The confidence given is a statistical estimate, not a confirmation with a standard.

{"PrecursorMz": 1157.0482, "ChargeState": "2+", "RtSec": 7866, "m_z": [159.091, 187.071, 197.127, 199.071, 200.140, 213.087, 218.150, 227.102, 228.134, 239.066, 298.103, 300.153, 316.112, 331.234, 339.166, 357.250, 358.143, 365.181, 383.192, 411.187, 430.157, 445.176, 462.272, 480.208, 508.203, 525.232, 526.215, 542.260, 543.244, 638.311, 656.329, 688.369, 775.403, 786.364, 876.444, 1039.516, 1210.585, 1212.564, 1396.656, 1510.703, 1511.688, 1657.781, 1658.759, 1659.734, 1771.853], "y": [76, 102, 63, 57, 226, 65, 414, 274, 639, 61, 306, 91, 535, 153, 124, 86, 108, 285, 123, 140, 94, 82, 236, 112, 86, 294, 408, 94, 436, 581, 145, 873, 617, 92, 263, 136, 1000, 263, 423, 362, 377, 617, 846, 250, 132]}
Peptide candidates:
1) EGELNIFNWGNYTSPEMIAK: 99%
Mods: none | Theoretical neutral mass: 2312.0783 Da | Precursor mass error: +1.5 ppm | Bond coverage: 14 of 19 | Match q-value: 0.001 | Protein match: Putrescine-binding periplasmic protein (potD, Q5LT08) | Residues: 19-38 | Organism: Ruegeria pomeroyi | Neutral mass: 2312.082 Da | Stretches of unproven order: E1-G2, L4-N5, G10-N11, P15-E16, A19-K20
Annotated peaks:
  159.091 imm W
  187.071 b2
  200.140 y2-H2O
  218.150 y2
  227.102 internal PE
  228.134 internal LN
  298.103 b3-H2O
  316.112 b3
  331.234 y3
  358.143 internal PEM
  411.187 b4-H2O
  445.176 internal SPEM
  462.272 y4
  525.232 b5-H2O
  526.215 b5-NH3
  543.244 b5
  638.311 b6-H2O
  656.329 b6
  688.369 y6
  775.403 y7
  786.364 b7-NH3
  876.444 y8
  1039.516 y9
  1210.585 y11
  1396.656 y12
  1510.703 y13
  1657.781 y14

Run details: Species in the dataset: Alteromonas macleodii and Ruegeria pomeroyi DSS-3. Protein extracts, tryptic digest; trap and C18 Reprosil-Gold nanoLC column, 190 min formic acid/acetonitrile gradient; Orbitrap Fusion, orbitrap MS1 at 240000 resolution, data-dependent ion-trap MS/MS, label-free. The sample: strain: DSS-3; material: cells; medium: acetate. The proteins underwent trypsin digestion. The instrument used was Orbitrap Fusion.